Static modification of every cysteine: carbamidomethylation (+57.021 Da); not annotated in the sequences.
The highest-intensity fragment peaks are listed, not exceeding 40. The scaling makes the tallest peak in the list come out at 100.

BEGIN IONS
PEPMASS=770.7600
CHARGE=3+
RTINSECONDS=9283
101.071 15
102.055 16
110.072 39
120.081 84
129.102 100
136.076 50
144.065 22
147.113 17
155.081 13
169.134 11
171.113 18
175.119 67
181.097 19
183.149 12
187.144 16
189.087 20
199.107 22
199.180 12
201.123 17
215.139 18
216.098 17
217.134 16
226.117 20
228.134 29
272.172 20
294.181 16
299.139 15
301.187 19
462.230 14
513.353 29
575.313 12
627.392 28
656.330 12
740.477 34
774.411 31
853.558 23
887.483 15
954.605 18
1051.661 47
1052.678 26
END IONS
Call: FPTLTNINENNPTLLNPIKR isolated at M+1
Probability correct: 0.90
Other candidates: none in contention
Modified residues: none
Theoretical neutral mass: 2308.2539 Da
Share of listed intensity explained: 35%
Source protein: NADH-ubiquinone oxidoreductase chain 5 (MT-ND5, P03915)
Taxon: Homo sapiens
Precursor neutral mass: 2309.258 Da (M+1 peak)
Ion assignments:
Imm-E	102.055
Imm-F	120.081
y1	175.119
a2	217.134
y4	513.353
y5	627.392
y6	740.477
y7	853.558
y8	954.605
y9	1051.661

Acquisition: This one is from Homo sapiens. Sample conditions: material: primary fibroblasts; treatment: untreated control; extract: nuclear protein fraction; method: LC-MS/MS Q Exactive, data-dependent, label-free. Digestion was done with trypsin. The method of fragmentation was HCD.